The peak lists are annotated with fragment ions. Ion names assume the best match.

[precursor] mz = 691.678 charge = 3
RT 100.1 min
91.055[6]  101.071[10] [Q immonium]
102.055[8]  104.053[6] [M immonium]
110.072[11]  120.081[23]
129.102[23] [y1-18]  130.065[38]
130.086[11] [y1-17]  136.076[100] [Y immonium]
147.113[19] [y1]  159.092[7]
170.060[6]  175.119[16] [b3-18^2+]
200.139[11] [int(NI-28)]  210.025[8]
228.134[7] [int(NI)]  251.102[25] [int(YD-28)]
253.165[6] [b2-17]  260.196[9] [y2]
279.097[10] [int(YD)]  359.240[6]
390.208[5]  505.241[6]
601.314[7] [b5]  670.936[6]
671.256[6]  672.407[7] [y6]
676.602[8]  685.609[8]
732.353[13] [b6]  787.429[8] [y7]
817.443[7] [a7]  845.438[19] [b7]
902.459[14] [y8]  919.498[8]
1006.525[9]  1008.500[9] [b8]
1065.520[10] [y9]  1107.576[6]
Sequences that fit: {"LRPM(+15.99)SMLYYDDGQNIIK": 0.90, "LRPMSM(+15.99)LYYDDGQNIIK": 0.05}
Formula: C91H145N23O28S2 | Theoretical neutral mass: 2072.0071 Da | Matched intensity: 66% | Bond coverage: 9 of 16 | Observed mass: 2072.012 Da

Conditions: Taxonomy: Homo sapiens. Digestion of the proteins employed trypsin. Precursor fragmentation: HCD.